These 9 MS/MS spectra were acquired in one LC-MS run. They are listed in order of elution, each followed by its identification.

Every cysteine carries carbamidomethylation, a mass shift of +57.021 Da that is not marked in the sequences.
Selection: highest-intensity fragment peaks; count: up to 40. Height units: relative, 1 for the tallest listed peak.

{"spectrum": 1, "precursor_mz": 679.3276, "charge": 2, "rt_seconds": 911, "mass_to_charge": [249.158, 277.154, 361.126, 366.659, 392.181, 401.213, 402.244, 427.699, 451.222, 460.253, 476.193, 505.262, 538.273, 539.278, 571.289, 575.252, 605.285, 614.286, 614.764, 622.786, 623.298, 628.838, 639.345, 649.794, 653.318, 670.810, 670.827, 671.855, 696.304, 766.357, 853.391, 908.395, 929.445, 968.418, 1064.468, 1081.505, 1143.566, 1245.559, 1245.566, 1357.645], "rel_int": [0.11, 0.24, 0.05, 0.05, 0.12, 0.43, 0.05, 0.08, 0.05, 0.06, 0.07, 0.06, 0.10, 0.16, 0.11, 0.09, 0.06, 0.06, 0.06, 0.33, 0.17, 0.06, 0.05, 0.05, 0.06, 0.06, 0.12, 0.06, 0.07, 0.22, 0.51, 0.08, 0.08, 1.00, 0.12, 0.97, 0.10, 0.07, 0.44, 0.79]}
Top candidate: IYIDSNNHPER
How sure: confident
Modified residues: none
Precursor mass error: -1.2 ppm
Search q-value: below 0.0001
Neutral mass: 1356.641 Da
Annotation: 401.213 [y3+], 538.273 [y4+], 766.357 [y6+], 853.391 [y7+], 968.418 [y8+], 1081.505 [y9+], 622.786 [y10++], 277.154 [b2+], 505.262 [b4+], 476.193 [y8-NH3++], 1064.468 [y9-NH3+], 249.158 [a2+], 670.810 [precursor-NH3++], 1357.645 [precursor+], 392.181 [internal YID]

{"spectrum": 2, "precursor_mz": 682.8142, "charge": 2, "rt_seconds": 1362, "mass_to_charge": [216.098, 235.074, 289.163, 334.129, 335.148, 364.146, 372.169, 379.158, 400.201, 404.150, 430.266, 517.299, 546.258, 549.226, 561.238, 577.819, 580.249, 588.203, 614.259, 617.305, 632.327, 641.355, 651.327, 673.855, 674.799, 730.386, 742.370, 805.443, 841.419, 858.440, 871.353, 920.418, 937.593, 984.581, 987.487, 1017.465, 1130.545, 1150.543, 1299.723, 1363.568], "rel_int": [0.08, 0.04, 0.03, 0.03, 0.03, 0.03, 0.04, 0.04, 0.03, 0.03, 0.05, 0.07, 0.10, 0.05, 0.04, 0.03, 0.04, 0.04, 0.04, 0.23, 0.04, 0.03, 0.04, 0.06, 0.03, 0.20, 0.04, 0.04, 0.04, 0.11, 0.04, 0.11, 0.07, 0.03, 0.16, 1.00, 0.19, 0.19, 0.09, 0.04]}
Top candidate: SM[Oxidation]IPCQDSPSVK
How sure: confident
Modified residues: oxidation on M2
Precursor mass error: +1.9 ppm
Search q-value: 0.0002
Neutral mass: 1363.614 Da
Annotation: 430.266 [y4+], 517.299 [y5+], 632.327 [y6+], 920.418 [y8+], 1017.465 [y9+], 1130.545 [y10+], 235.074 [b2+], 742.370 [y7-H2O+]

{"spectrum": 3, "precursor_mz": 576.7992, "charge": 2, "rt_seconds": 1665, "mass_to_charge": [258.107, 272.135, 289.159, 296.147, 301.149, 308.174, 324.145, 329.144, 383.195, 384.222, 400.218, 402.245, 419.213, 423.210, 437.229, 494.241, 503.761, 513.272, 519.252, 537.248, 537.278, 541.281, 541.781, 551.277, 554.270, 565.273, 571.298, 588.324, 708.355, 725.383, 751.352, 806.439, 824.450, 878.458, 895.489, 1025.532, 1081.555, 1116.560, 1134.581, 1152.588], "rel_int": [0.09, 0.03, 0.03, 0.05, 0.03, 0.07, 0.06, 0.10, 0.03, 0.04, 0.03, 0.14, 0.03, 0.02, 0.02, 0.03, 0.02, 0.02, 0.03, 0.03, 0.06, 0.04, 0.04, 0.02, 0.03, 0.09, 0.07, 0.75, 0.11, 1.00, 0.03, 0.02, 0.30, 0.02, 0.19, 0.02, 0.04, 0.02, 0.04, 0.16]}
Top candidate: AGEAVHWLNR
How sure: confident
Modified residues: none
Precursor mass error: +0.2 ppm
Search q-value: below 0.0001
Neutral mass: 1151.584 Da
Annotation: 289.159 [y2+], 402.245 [y3+], 588.324 [y4+], 725.383 [y5+], 824.450 [y6+], 895.489 [y7+], 1081.555 [y9+], 541.281 [y9++], 258.107 [b3+], 329.144 [b4+], 565.273 [b6+], 751.352 [b7+], 272.135 [y2-NH3+], 571.298 [y4-NH3+], 708.355 [y5-NH3+], 878.458 [y7-NH3+], 503.761 [y8-H2O++], 301.149 [a4+], 537.278 [a6+], 1152.588 [precursor+], 324.145 [internal HW], 423.210 [internal VHW], 437.229 [internal HWL], 541.781 [y9++ iso1]

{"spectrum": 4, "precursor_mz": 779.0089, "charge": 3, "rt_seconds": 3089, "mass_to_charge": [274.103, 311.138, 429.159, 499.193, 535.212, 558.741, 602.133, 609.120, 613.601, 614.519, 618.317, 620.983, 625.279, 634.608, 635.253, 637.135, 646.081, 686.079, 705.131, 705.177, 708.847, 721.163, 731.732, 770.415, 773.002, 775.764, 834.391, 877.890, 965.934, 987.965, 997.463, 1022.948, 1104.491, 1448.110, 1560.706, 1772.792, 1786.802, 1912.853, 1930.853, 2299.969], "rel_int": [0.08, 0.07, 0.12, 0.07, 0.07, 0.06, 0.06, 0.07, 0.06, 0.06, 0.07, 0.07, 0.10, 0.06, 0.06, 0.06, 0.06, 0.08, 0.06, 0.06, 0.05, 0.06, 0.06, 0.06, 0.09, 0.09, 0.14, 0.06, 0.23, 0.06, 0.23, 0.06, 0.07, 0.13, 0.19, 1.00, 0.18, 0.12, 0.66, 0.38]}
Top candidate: EGSMGTPDTDVFTYSEEGEKR
How sure: fairly confident
Modified residues: none
Precursor mass error: +3.9 ppm
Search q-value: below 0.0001
Neutral mass: 2334.005 Da
Annotation: 618.317 [y5+], 834.391 [y7+], 997.463 [y8+], 1560.706 [y13+], 1772.792 [y15+], 1930.853 [y17+], 965.934 [y17++], 274.103 [b3+], 877.890 [y15-H2O++], 1912.853 [y17-H2O+], 1022.948 [y18-NH3++], 773.002 [precursor-H2O+++], 429.159 [internal PDTD]

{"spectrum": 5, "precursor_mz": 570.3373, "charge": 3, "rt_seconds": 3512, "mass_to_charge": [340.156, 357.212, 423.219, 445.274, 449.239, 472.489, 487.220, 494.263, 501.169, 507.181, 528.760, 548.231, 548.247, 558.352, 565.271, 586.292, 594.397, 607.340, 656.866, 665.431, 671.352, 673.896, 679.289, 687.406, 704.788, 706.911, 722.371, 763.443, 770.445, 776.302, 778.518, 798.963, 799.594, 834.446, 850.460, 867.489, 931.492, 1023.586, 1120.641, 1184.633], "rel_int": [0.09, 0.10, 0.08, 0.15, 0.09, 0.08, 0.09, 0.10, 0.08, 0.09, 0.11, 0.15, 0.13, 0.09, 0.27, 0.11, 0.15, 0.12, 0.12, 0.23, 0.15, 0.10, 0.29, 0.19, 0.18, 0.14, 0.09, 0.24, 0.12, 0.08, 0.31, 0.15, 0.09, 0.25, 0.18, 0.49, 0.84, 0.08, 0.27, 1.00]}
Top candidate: IAIVKPGVPM[Oxidation]EIALNK
How sure: fairly confident
Modified residues: oxidation on M10
Precursor mass error: -3.3 ppm
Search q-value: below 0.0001
Neutral mass: 1707.990 Da
Annotation: 445.274 [y4+], 558.352 [y5+], 687.406 [y6+], 834.446 [y7+], 931.492 [y8+], 1184.633 [y11+], 656.866 [y12++], 778.518 [b8+], 357.212 [y3-NH3+], 770.445 [y7-CH4SO+], 867.489 [y8-CH4SO+], 1023.586 [y10-CH4SO+], 1120.641 [y11-CH4SO+], 487.220 [internal PM[Oxidation]EI]

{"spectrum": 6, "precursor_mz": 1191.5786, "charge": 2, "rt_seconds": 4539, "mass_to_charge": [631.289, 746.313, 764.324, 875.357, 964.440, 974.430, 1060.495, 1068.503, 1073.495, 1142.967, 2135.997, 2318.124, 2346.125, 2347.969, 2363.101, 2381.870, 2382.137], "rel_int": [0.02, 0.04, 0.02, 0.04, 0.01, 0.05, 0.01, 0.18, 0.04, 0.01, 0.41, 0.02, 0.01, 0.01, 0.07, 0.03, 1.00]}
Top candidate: LVPFDQM[Oxidation]YSLVVVEDNNNNR
How sure: fairly confident
Modified residues: oxidation on M7
Precursor mass error: +4.4 ppm
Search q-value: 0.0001
Protein match: Alpha-2-macroglobulin-like protein 1 (LOC113057409, A0A6P6L7T1)
Neutral mass: 2381.143 Da
Annotation: 631.289 [y5+], 746.313 [y6+], 875.357 [y7+], 974.430 [y8+], 1073.495 [y9+], 2382.137 [precursor+]

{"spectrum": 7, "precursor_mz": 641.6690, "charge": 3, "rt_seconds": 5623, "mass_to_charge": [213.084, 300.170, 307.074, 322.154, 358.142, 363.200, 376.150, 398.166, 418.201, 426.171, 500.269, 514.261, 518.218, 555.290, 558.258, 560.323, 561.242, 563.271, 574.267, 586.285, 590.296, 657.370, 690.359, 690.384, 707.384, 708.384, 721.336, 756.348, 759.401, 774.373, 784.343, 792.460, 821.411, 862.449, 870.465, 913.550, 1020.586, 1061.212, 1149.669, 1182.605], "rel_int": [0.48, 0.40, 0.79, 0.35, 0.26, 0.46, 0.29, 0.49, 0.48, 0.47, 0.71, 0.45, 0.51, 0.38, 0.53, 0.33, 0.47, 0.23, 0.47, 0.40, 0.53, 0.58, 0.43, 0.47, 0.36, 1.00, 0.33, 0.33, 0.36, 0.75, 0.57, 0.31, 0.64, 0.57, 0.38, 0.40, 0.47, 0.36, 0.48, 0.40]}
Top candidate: EM[Oxidation]VLSPTESLIFWINK
How sure: fairly confident
Modified residues: oxidation on M2
Precursor mass error: -0.4 ppm
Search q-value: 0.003
Protein match: Low-density lipoprotein receptor-related protein 2 isoform X1 (si:dkey-88l16.3, A0A9R0A8Y0)
Neutral mass: 1921.985 Da
Annotation: 560.323 [y4+], 707.384 [y5+], 1020.586 [y8+], 376.150 [b3+], 774.373 [b7+], 690.359 [y5-NH3+], 358.142 [b3-H2O+], 558.258 [b5-H2O+], 756.348 [b7-H2O+]

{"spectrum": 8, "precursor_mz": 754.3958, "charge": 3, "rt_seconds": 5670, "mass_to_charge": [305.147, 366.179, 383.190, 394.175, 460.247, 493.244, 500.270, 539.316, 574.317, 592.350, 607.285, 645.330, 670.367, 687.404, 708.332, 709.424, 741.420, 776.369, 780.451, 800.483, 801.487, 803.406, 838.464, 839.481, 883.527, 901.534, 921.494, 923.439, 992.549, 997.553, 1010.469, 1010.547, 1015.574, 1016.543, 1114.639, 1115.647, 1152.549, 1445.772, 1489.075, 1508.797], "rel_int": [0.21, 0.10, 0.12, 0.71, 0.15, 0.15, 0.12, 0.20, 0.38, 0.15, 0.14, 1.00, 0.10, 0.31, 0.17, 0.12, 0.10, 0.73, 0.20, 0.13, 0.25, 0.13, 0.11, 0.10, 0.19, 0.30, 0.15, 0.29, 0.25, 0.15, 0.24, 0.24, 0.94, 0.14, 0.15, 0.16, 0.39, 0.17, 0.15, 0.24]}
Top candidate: TGELPLQVTAVAASFMGQDAVR
How sure: fairly confident
Modified residues: none
Precursor mass error: +5.9 ppm
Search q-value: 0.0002
Neutral mass: 2260.166 Da
Annotation: 460.247 [y4+], 645.330 [y6+], 776.369 [y7+], 923.439 [y8+], 1010.469 [y9+], 1152.549 [y11+], 838.464 [b8+], 1010.547 [b10+], 383.190 [b4-H2O+], 921.494 [b9-H2O+], 992.549 [b10-H2O+], 539.316 [internal PLQVT]

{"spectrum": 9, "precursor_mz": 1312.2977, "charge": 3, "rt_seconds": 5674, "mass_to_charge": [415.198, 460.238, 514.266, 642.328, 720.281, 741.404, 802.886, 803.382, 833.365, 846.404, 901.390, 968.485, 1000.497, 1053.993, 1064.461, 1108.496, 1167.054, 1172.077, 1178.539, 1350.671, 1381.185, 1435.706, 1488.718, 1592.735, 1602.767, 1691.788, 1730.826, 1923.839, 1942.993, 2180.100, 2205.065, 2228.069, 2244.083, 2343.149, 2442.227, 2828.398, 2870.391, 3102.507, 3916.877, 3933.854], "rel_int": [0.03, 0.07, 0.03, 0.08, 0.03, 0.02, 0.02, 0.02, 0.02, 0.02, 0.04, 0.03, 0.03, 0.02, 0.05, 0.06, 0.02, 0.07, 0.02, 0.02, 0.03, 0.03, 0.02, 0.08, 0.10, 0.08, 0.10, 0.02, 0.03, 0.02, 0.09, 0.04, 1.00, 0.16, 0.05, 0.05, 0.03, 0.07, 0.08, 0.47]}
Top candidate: ITDTECLQFGAEQVVPM[Oxidation]GLVQPASAVIYDYYSPEK
How sure: fairly confident
Modified residues: oxidation on M17
Precursor mass error: +0.5 ppm
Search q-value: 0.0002
Neutral mass: 3933.871 Da
Annotation: 460.238 [y4+], 901.390 [y7+], 1064.461 [y8+], 1602.767 [y14+], 1730.826 [y15+], 1942.993 [y17+], 1000.497 [y18++], 2244.083 [y20+], 2343.149 [y21+], 1172.077 [y21++], 2442.227 [y22+], 3102.507 [y28+], 720.281 [b6+], 833.365 [b7+], 1108.496 [b9+], 1592.735 [b14+], 1691.788 [b15+], 2205.065 [b20+], 415.198 [internal PM[Oxidation]GL], 514.266 [internal PM[Oxidation]GLV], 642.328 [internal PM[Oxidation]GLVQ]

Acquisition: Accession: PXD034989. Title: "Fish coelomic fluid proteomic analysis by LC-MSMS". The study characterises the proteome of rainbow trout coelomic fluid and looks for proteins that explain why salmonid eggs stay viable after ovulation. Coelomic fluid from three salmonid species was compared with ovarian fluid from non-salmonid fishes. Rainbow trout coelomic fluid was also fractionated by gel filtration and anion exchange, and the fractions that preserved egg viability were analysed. The peptides come from proteins digested with trypsin. Tandem mass spectra were obtained on timsTOF Pro.